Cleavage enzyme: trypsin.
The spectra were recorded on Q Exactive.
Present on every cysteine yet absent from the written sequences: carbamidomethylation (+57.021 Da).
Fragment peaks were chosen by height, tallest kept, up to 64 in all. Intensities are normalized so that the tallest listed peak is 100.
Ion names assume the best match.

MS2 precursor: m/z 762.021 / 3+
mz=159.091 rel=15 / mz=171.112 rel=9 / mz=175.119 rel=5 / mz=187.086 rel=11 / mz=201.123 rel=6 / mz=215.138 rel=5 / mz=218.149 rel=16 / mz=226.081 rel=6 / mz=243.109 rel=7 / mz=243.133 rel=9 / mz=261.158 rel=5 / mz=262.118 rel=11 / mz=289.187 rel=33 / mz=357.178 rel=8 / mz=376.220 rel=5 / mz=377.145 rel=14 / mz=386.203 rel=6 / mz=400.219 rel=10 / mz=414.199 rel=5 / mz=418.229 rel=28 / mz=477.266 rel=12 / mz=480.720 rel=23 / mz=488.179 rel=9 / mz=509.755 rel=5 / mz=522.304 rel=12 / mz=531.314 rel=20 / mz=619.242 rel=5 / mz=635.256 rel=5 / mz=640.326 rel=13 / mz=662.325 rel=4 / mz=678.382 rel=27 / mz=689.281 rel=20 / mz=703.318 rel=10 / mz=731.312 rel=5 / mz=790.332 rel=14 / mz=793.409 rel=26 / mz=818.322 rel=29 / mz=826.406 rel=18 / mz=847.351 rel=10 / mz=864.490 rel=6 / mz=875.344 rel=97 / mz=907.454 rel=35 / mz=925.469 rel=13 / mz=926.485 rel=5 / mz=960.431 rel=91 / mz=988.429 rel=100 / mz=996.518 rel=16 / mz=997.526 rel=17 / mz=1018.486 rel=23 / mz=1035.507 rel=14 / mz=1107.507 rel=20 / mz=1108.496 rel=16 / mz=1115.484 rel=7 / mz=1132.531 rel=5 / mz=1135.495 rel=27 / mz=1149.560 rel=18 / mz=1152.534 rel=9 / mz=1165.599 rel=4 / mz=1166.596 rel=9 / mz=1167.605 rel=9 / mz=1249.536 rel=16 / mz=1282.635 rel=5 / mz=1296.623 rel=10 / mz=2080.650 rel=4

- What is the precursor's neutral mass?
  The m/z less the proton mass (1.00728), all multiplied by 3, is 2283.041 Da.

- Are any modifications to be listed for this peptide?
  No modifications to list.

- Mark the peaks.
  {"y2 +AK": 218.149, "y3 +A": 289.187, "y4 +E": 418.229, "y5 +L": 531.314, "y6 +F": 678.382, "y7 +D": 793.409, "y8 +N": 907.454, "y9 +Q": 1035.507, "y10 +N": 1149.560, "y11 +F": 1296.623, "b5": 689.281, "b6 +E": 818.322, "b7 +G": 875.344, "b8 +I": 988.429, "b9 +F": 1135.495, "b10 +N": 1249.536, "y2-17": 201.123, "y4-18": 400.219, "y9-17": 1018.486, "y10-17": 1132.531, "a6": 790.332, "a7": 847.351, "a8": 960.431, "a9": 1107.507, "int GI": 171.112, "int LE-28": 215.138, "int NQ": 243.109, "int LE": 243.133, "int IF": 261.158, "int FN": 262.118, "int NDF": 377.145, "imm(W)": 159.091}

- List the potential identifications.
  {"AWCRDEGIFNQNDFLEAAK": 0.99}

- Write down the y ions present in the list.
  y2, y3, y4, y5, y6, y7, y8, y9, y10 and y11.

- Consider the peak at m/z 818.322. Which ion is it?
  Ion b6 is the peak at m/z 818.322: the first 6 residues (AWCRDE), charge 1+.

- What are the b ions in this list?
  b5, b6, b7, b8, b9 and b10.